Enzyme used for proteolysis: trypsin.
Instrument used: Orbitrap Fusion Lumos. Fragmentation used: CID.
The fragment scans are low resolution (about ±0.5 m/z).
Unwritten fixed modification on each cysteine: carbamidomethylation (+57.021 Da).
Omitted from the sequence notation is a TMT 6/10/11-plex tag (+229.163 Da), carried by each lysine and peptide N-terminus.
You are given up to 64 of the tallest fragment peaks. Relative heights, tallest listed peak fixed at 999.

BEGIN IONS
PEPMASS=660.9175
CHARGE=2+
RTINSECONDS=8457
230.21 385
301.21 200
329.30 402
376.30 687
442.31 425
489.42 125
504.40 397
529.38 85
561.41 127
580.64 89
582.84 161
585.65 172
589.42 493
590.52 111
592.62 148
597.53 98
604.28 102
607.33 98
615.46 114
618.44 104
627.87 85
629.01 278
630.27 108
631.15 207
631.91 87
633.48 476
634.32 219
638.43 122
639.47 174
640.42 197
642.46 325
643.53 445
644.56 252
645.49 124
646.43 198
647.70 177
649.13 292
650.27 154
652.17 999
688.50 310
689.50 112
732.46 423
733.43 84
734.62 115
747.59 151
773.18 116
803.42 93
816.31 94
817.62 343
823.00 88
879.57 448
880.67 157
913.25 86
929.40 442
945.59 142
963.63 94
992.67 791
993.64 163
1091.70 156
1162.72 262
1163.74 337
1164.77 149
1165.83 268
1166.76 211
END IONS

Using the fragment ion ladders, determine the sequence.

With m/z 660.9175 and charge 2+, the precursor has a neutral mass of 1319.820 Da.

y ions read from the C-terminal end; the starting point is water plus a proton (19.018):
y1 376.30: +357.28 = K(+229.16)
y2 504.40: +128.10 = Q
y3 633.48: +129.08 = E
y4 732.46: +98.98 = V
y5 879.57: +147.11 = F
y6 992.67: +113.10 = L/I
Remaining mass between the last y ion and MH+: 328.16 = V with the terminal +229.16

Starting from a proton (1.007), the b series reads from the N-terminus:
b1 329.30: +328.29 = V with the terminal +229.16
b2 442.31: +113.01 = L/I
b3 589.42: +147.11 = F
b4 688.50: +99.08 = V
b5 817.62: +129.12 = E
b6 945.59: +127.97 = Q
From the last b ion up to MH+ less water: 357.23 = K(+229.16)

Matched to VLFVEQK, 1319.822 Da calc. The mass differences alone cannot distinguish L from I.

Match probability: 99%
Fragment matches: 301.21 = a(1)+; 329.30 = b(1)+; 376.30 = y(1)+; 442.31 = b(2)+; 504.40 = y(2)+; 561.41 = a(3)+; 589.42 = b(3)+; 590.52 = b(3)+ iso1; 615.46 = y(3)-H2O+; 633.48 = y(3)+; 634.32 = y(3)+ iso1; 652.17 = prec-H2O++; 688.50 = b(4)+; 689.50 = b(4)+ iso1; 732.46 = y(4)+; 733.43 = y(4)+ iso1; 817.62 = b(5)+; 879.57 = y(5)+; 880.67 = y(5)+ iso1; 945.59 = b(6)+; 992.67 = y(6)+; 993.64 = y(6)+ iso1